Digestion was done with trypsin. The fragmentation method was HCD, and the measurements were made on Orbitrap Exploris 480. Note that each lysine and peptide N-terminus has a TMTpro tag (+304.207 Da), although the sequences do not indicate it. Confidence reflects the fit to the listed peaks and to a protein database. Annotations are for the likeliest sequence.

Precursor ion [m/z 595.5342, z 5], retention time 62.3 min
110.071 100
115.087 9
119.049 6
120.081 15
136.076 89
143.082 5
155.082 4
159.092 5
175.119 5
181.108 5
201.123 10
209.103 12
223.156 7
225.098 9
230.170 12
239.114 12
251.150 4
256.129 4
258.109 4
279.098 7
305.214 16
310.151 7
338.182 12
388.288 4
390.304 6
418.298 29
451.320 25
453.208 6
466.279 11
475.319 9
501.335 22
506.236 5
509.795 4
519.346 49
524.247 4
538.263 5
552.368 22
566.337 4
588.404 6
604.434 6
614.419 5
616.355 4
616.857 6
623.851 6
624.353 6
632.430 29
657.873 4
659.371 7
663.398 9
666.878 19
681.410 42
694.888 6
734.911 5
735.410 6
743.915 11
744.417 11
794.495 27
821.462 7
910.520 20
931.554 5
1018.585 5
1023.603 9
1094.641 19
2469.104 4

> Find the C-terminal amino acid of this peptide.
K, lysine.

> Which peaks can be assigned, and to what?
* 110.071 = immonium H
* 115.087 = int(AA-CO)
* 136.076 = immonium Y
* 143.082 = int(AA)
* 155.082 = int(PG)
* 181.108 = int(AH-CO)
* 201.123 = int(LS)
* 209.103 = int(AH)
* 223.156 = int(HI-CO)
* 225.098 = int(SH)
* 239.114 = int(HT)
* 251.150 = int(HI)
* 256.129 = int(TPG)
* 258.109 = int(AAD)
* 279.098 = int(YD)
* 305.214 = tag ion
* 310.151 = int(AHT)
* 338.182 = int(LSH)
* 390.304 = a1
* 418.298 = b1
* 451.320 = y1
* 453.208 = int(DLSH)
* 466.279 = y5²⁺
* 501.335 = b2-H2O
* 509.795 = y6²⁺
* 519.346 = b2
* 552.368 = y2
* 566.337 = y7²⁺
* 604.434 = a3
* 614.419 = b3-H2O
* 616.355 = b8²⁺
* 616.857 = b8²⁺+i
* 623.851 = y8²⁺
* 624.353 = y8²⁺+i
* 632.430 = b3
* 657.873 = b9-H2O²⁺
* 659.371 = y9²⁺
* 663.398 = y3-H2O
* 666.878 = b9²⁺
* 681.410 = y3
* 694.888 = y10²⁺
* 734.911 = b11-H2O²⁺
* 735.410 = y11-H2O²⁺
* 743.915 = b11²⁺
* 744.417 = y11²⁺
* 794.495 = y4
* 821.462 = y13²⁺
* 910.520 = b5
* 931.554 = y5
* 1018.585 = y6
* 1023.603 = b6
* 1094.641 = b7

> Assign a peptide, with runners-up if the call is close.
LTLYDIAHTPGVAADLSHIETK, 0.99

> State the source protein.
Malate dehydrogenase, mitochondrial (MDH2, P40926), residues 53 to 74.

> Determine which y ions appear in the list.
y1, y2, y3, y4, y5, y6, y7, y8, y9, y10, y11 and y13.

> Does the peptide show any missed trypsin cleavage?
None were missed.